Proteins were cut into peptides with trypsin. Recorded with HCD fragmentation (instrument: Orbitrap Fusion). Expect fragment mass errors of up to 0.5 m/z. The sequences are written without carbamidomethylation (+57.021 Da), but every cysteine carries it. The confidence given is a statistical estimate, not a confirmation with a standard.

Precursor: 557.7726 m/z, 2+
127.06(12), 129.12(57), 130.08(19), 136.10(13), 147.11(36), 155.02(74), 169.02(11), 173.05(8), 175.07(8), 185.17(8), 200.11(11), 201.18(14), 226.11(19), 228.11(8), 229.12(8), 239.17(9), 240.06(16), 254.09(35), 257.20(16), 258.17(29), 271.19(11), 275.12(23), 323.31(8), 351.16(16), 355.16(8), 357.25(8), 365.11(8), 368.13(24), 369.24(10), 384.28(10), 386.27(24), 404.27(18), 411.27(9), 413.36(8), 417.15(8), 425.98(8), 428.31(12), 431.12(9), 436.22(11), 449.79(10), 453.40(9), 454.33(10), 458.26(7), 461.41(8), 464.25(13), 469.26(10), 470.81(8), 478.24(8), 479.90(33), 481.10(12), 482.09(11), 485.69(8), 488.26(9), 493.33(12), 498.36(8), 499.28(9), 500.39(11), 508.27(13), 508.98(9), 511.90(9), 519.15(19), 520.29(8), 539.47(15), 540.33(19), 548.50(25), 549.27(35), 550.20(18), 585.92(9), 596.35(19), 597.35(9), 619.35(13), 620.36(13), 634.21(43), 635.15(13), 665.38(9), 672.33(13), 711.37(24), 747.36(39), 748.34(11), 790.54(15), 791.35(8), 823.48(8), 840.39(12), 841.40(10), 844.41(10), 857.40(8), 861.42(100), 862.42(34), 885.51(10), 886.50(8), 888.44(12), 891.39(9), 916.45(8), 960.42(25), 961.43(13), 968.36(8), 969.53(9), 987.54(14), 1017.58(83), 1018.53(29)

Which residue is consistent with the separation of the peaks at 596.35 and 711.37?
A difference of 115.02 is observed; it matches aspartate (D), residue mass 115.03.

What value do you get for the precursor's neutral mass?
Neutral mass = 2 × (m/z − 1.00728) = 1113.531 Da.

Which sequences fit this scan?
PGVNLDDEQK
Confidence in the match: 99%

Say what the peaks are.
127.06	a2
129.12	y1-H2O
147.11	y1
155.02	b2
226.11	a3
254.09	b3
275.12	y2
351.16	b4-NH3
365.11	y6-H2O^2
368.13	b4
404.27	y3
431.12	y7^2
464.25	b5-NH3
519.15	y4
520.29	y4 iso1
596.35	b6
597.35	b6 iso1
634.21	y5
635.15	y5 iso1
711.37	b7
747.36	y6
748.34	y6 iso1
840.39	b8
861.42	y7
862.42	y7 iso1
960.42	y8
961.43	y8 iso1
968.36	b9
1017.58	y9
1018.53	y9 iso1

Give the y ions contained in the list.
y1, y2, y3, y4, y5, y6, y7, y8 and y9.

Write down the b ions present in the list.
b2, b3, b4, b6, b7, b8 and b9.

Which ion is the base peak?
m/z 861.42 corresponds to y7, i.e. the last 7 residues (NLDDEQK), charge 1+.

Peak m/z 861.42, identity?
The m/z 861.42 peak is y7, meaning the last 7 residues (NLDDEQK), charge 1+.